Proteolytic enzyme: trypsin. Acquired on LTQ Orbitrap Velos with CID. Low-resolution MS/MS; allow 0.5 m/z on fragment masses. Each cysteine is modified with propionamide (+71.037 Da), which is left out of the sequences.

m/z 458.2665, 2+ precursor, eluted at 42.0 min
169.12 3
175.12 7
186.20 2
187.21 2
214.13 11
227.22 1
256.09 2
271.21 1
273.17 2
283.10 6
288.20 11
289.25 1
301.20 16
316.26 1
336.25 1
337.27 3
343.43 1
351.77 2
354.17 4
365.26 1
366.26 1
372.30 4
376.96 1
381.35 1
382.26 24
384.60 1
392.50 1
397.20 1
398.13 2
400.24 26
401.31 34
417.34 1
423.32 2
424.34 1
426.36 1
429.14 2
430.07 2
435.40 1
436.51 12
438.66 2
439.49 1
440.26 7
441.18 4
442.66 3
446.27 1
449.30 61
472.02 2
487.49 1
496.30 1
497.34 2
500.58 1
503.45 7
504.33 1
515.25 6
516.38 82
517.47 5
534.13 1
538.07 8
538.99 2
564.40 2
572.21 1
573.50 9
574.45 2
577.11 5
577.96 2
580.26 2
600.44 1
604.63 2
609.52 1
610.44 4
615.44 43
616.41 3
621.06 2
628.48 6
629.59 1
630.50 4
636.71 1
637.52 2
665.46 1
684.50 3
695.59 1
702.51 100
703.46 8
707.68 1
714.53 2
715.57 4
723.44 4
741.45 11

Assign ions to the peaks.
175.12 is y1 +R, 288.20 is y2 +L, 401.31 is y3 +L, 516.38 is y4 +D, 615.44 is y5 +V, 702.51 is y6 +S, 214.13 is b3 +GGV, 301.20 is b4 +S, 400.24 is b5 +V, 515.25 is b6 +D, 628.48 is b7 +L, 741.45 is b8 +L, 684.50 is y6-H2O, 283.10 is b4-H2O, 382.26 is b5-H2O, 610.44 is b7-H2O, 723.44 is b8-H2O, 372.30 is a5, 449.30 is parent-H2O(2+), 517.47 is y4+i, 616.41 is y5+i, 629.59 is b7+i, 703.46 is y6+i

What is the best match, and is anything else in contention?
GGVSVDLLR (firm, 99%)

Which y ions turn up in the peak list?
y1, y2, y3, y4, y5 and y6.

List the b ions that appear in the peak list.
b3, b4, b5, b6, b7 and b8.

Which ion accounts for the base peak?
That peak, m/z 702.51, is y6: the last 6 residues (SVDLLR), charge 1+.